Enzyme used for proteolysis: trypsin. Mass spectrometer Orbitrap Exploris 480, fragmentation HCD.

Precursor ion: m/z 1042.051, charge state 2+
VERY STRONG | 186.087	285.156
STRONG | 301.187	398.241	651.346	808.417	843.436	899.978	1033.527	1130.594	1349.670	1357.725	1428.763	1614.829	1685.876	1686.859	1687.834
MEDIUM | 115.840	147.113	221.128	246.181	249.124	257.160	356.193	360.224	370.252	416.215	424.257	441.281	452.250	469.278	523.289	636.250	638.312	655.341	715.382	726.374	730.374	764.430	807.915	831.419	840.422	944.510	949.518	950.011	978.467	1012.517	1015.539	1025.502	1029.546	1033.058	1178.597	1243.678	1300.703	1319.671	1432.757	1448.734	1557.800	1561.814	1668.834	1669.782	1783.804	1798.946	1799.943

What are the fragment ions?
- 285.156: b3
- 186.087: b2
- 1357.725: y13
- 1614.829: y16
- 1685.876: y17
- 651.346: y6
- 1428.763: y14
- 398.241: b4
- 1130.594: y10
- 899.978: y18++
- 843.436: y17++
- 808.417: y16++ isotope
- 764.430: y7
- 469.278: b5
- 1300.703: y12
- 807.915: y16++
- 655.341: b7
- 360.224: y3
- 1557.800: y15
- 452.250: b5-NH3
- 1432.757: b15
- 523.289: y4
- 147.113: y1
- 1319.671: b14
- 950.011: y19++ isotope
- 726.374: b8
- 840.422: b10
- 1799.943: y18 isotope
- 257.160: a3
- 638.312: b7-NH3
- 1029.546: y9
- 1012.517: y9-NH3
- 1668.834: y17-NH3
- 1243.678: y11
- 246.181: y2
- 1798.946: y18
- 949.518: y19++
- 441.281: a5

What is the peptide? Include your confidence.
ANVIAGEAGGITQHIGAYNVK
Confidence: 0.99
Not ruled out: none

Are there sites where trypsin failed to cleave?
None were missed.

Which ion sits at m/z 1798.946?
The ion y18 accounts for m/z 1798.946: the last 18 residues (IAGEAGGITQHIGAYNVK), charge 1+.

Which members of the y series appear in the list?
y1, y2, y3, y4, y6, y7, y9, y10, y11, y12, y13, y14, y15, y16, y17, y18 and y19.

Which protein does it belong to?
Translation initiation factor IF-2 (infB, A6LHS1, Parabacteroides distasonis), residues 497 to 517; number of other genes with the same peptide: 1.